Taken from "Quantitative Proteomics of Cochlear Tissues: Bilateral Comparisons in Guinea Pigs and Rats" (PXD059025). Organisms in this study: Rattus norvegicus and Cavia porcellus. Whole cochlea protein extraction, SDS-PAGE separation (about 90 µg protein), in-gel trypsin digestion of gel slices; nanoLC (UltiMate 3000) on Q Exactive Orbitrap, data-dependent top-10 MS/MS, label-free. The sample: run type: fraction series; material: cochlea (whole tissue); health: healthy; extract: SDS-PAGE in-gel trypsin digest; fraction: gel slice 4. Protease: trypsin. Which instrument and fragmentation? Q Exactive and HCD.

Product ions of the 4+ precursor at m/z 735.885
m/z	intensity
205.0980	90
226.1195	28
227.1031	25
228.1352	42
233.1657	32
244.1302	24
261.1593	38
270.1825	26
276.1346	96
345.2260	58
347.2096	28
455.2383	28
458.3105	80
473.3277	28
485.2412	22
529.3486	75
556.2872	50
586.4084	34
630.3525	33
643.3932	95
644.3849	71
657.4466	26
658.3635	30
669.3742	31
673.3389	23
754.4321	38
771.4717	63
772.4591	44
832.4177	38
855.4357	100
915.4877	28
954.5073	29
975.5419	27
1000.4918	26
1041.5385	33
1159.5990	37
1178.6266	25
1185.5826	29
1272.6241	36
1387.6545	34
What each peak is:
345.2260  y3 +AVR
458.3105  y4 +L
529.3486  y5 +A
643.3932  y6 +N
975.5419  y9 +GFQ
1000.4918  b8
347.2096  b6-H2O^2+
Candidate sequences:
* KLVQQNC(+57.02)ELFDKLGEYGFQNALAVR (0.90)
Molecular formula: C131H206N36O39S | Calculated mass: 2939.4964 Da | Cleavages seen: 6 of 24 | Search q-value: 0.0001 | Observed mass: 2939.511 Da | Order not shown by the fragments: K1-E8, L9-Y16, G17-Q19, A23-R25
Likely also present: FGAVFLWDSGSSVGEITGHNK (3+, m/z 736.70): b2 205.0980, y2 261.1593, b3 276.1346, y4 455.2383, y5 556.2872, y6 669.3742, y8 855.4357, y9 954.5073, y10 1041.5385, y13 1272.6241, y14 1387.6545